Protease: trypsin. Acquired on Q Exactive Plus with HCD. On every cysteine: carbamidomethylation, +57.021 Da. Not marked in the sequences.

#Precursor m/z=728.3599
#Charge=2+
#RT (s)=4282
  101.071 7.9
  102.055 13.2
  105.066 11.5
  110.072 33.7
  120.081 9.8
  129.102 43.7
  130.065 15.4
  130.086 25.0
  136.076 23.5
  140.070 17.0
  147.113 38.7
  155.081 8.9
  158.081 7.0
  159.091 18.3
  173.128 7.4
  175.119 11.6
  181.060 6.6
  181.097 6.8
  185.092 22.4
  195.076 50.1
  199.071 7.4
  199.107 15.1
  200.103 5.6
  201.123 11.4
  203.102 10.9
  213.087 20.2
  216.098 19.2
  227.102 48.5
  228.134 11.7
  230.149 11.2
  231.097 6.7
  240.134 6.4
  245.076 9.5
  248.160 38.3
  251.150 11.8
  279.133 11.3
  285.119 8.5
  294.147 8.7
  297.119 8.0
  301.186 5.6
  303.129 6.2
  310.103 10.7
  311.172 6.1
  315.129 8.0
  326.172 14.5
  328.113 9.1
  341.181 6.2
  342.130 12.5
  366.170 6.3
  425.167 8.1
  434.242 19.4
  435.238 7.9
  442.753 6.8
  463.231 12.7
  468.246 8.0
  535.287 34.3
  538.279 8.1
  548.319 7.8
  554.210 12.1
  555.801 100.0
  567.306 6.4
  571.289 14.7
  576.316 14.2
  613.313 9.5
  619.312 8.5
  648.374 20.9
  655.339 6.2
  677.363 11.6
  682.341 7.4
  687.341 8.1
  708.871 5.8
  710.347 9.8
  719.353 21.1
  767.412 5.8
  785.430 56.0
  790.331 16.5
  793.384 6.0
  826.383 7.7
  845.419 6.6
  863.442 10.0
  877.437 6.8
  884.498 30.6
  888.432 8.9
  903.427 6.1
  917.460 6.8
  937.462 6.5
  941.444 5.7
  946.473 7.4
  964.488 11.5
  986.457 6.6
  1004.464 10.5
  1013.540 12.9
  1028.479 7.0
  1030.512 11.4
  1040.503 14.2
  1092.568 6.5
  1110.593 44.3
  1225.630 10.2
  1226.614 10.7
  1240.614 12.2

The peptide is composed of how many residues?
Residue count: 12.

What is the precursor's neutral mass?
Computed: 1454.705 Da. Method: (m/z − 1.00728) × 2.

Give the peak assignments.
- a1, 102.055
- immonium H, 110.072
- y1-H2O, 129.102
- y1-NH3, 130.086
- y1, 147.113
- immonium W, 159.091
- int(PE-CO), 199.107
- a2, 203.102
- b2-H2O, 213.087
- int(PE), 227.102
- y2-H2O, 230.149
- b2, 231.097
- y2, 248.160
- int(HL), 251.150
- int(PEV), 326.172
- b3-H2O, 328.113
- int(DPE), 342.130
- b4-H2O, 425.167
- y3, 434.242
- y7(2+), 442.753
- int(PEVH), 463.231
- y4, 535.287
- int(HLTW), 538.279
- b5-H2O, 554.210
- y9(2+), 555.801
- int(PEVHL), 576.316
- y10(2+), 613.313
- y5, 648.374
- int(PEVHLT), 677.363
- prec-H2O(2+), 719.353
- y6, 785.430
- b7-H2O, 790.331
- y7, 884.498
- b8-H2O, 903.427
- b9-H2O, 1004.464
- y8, 1013.540
- y9, 1110.593
- y10, 1225.630

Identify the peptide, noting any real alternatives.
- ETDPEVHLTWTK: confident, 99%

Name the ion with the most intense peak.
m/z 555.801 represents y9(2+), namely the last 9 residues (PEVHLTWTK), charge 2+.

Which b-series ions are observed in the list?
b2.